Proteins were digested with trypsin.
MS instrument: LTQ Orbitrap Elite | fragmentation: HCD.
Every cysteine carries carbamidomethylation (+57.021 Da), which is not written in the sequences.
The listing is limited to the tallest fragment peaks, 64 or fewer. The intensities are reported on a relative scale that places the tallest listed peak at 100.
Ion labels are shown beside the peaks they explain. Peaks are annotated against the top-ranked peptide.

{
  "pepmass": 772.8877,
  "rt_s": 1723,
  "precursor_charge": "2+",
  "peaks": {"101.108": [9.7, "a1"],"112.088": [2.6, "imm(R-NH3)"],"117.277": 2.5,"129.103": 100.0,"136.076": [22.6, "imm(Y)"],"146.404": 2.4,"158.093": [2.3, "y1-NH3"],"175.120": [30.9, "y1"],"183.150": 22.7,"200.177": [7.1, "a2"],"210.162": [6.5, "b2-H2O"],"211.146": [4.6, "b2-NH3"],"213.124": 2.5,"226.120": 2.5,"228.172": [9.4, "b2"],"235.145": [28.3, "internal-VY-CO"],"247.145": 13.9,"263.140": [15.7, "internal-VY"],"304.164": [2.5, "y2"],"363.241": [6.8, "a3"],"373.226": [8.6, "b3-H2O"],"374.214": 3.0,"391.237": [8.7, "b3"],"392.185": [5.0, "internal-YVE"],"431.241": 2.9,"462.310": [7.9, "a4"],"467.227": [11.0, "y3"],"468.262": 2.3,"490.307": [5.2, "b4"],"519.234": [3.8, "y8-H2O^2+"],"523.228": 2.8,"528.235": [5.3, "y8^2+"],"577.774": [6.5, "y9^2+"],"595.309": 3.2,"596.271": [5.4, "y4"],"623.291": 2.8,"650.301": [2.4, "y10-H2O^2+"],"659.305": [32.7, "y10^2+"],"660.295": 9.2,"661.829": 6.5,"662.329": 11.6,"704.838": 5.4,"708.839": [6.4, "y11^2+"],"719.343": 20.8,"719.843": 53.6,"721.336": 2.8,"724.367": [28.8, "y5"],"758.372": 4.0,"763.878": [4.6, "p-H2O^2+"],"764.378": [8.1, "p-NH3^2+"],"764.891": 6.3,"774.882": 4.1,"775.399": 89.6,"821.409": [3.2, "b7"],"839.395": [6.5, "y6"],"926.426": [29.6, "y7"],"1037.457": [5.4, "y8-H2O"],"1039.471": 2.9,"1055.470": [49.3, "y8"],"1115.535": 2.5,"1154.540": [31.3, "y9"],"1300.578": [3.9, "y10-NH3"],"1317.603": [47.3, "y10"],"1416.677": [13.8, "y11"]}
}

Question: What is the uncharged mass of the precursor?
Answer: With 1.00728 as the proton mass, (m/z − 1.00728) × 2 = 1543.761 Da.

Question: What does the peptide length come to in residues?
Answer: Number of residues: 12.

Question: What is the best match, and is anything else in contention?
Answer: KVYVESDKEYER - 0.99

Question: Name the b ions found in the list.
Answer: b2, b3, b4 and b7.